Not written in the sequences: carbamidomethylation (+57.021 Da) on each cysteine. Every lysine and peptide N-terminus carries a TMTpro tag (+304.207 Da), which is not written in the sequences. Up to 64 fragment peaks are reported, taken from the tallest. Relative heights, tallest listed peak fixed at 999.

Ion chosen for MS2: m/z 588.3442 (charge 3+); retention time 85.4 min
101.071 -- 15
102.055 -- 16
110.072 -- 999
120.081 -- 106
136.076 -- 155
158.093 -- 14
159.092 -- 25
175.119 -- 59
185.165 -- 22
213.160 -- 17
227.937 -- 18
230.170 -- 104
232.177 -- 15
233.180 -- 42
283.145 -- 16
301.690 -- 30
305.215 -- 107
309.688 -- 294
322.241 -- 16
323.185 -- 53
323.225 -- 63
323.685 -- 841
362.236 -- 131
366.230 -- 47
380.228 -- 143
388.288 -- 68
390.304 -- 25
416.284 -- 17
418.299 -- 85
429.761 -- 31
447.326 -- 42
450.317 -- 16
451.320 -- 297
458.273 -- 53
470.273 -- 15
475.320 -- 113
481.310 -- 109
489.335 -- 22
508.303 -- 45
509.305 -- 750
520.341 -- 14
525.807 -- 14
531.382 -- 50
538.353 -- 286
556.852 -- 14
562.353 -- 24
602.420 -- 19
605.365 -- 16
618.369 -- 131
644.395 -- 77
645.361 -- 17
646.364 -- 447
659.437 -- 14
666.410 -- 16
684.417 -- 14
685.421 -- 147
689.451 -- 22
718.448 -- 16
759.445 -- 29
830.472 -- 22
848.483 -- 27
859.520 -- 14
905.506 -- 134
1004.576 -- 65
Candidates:
  GFHIVGYFSK	high
Formula: C73[13C]14H129N15[15N]4O19 | Mass error: +2.5 ppm | Matched intensity: 76% | Bond coverage: 9 of 9 | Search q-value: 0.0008 | Source protein: Histone acetyltransferase KAT5 (KAT5, Q92993) | Location: 348-357 | Protein's organism: Homo sapiens | Precursor neutral mass: 1762.011 Da | Order not shown by the fragments: none
Peak annotations:
110.072,imm. H
120.081,imm. F
136.076,imm. Y
185.165,internal IV-28
213.160,internal IV
305.215,tag ion
323.685,b3^2
362.236,b1
380.228,b4^2
429.761,b5^2
451.320,y1
458.273,b6^2
481.310,a2
509.305,b2
520.341,y2-18
538.353,y2
618.369,a3
646.364,b3
685.421,y3
759.445,b4
830.472,y4-18
848.483,y4
905.506,y5
1004.576,y6

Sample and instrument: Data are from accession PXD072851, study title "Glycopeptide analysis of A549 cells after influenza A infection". Cells lysed in strong lysis buffer, trypsin digestion, TMT labelling, glycopeptide enrichment with phenylboronic acid beads (glyco proteome), off-line pre-fractionation, nano-LC-MS/MS on Orbitrap (Q Exactive Plus / Exploris 480). The sample: organism: Homo sapiens; influenza A virus; strain: A549; material: cells; fraction: F14. Proteolysis was carried out with trypsin. The data were collected using HCD fragmentation.